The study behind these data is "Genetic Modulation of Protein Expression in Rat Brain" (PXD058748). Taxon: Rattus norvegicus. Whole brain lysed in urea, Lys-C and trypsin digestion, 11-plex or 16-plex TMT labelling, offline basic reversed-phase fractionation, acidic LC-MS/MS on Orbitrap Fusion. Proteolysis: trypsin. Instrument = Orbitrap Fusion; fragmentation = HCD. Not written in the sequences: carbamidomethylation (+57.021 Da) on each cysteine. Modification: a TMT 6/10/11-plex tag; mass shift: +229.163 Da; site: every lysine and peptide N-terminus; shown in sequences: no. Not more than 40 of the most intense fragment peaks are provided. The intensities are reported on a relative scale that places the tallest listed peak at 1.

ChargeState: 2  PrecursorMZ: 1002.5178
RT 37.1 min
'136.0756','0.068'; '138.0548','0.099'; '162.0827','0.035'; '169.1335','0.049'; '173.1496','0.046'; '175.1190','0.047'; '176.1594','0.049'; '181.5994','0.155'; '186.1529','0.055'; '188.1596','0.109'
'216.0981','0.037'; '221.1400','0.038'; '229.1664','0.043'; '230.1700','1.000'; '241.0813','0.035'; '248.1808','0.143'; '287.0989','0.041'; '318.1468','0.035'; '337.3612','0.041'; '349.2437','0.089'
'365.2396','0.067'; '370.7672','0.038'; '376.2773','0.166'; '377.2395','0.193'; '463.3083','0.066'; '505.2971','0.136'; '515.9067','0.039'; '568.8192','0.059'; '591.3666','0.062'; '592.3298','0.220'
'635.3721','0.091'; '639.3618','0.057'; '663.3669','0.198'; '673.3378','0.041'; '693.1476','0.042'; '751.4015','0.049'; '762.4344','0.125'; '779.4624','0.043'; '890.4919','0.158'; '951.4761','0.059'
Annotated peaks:
y1+ 376.2773
y2+ 463.3083
y3+ 591.3666
y4+ 751.4015
y6+ 951.4761
b1+ 377.2395
b2+ 505.2971
b3+ 592.3298
b4+ 663.3669
b5+ 762.4344
b6+ 890.4919
a1+ 349.2437
a4+ 635.3721
immonium Y 136.0756
cleaved tag 230.1700
Ranking:
1. FQSAVQYAECQSK 99%
Mods: only the fixed ones
Theoretical neutral mass: 2003.0188 Da
Mass error: +1.1 ppm
Share of listed intensity explained: 65%
Bond coverage: 11 of 12
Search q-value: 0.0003
Protein: Beta-mannosidase (Manba, Q4FZV0)
Precursor neutral mass: 2003.021 Da
Stretches of unproven order: A8-E9